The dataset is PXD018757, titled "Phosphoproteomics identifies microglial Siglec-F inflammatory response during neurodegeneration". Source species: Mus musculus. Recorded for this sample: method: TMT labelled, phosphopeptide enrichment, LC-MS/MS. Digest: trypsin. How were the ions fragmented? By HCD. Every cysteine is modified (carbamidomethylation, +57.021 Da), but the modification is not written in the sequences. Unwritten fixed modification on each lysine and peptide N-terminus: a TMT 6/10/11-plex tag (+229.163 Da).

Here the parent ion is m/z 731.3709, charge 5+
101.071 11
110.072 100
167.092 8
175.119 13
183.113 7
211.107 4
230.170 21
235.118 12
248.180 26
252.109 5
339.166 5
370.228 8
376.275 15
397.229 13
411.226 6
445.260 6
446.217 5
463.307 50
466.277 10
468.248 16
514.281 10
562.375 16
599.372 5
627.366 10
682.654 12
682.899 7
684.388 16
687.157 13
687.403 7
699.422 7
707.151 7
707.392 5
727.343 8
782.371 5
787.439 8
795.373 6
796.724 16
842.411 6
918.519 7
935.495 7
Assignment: TNS(+79.97)IGHNPPHWGAERPFYNHLGGNQVSK
Match probability: 85%
Other contenders: T(+79.97)NSIGHNPPHWGAERPFYNHLGGNQVSK [5%]
Formula: C154[13C]8H241N46[15N]2O47P | Backbone bonds with an ion: 5 of 27 | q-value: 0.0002 | Organism: Mus musculus | Measured neutral mass: 3651.818 Da
Ion assignments (first sequence):
101.071 11 imm(Q)
110.072 100 imm(H)
167.092 8 unknown
175.119 13 unknown
183.113 7 unknown
211.107 4 unknown
230.170 21 intact tag
235.118 12 PH internal
248.180 26 unknown
252.109 5 HN internal
339.166 5 unknown
370.228 8 unknown
376.275 15 y1
397.229 13 unknown
411.226 6 b6-H3PO4^2+
445.260 6 b2
446.217 5 HNPP internal
463.307 50 y2
466.277 10 unknown
468.248 16 b7-H3PO4^2+
514.281 10 b3-H3PO4
562.375 16 y3
599.372 5 unknown
627.366 10 b4-H3PO4
682.654 12 unknown
682.899 7 unknown
684.388 16 b5-H3PO4
687.157 13 unknown
687.403 7 unknown
699.422 7 unknown
707.151 7 unknown
707.392 5 unknown
727.343 8 unknown
782.371 5 unknown
787.439 8 unknown
795.373 6 unknown
796.724 16 unknown
842.411 6 unknown
918.519 7 y7
935.495 7 b7-H3PO4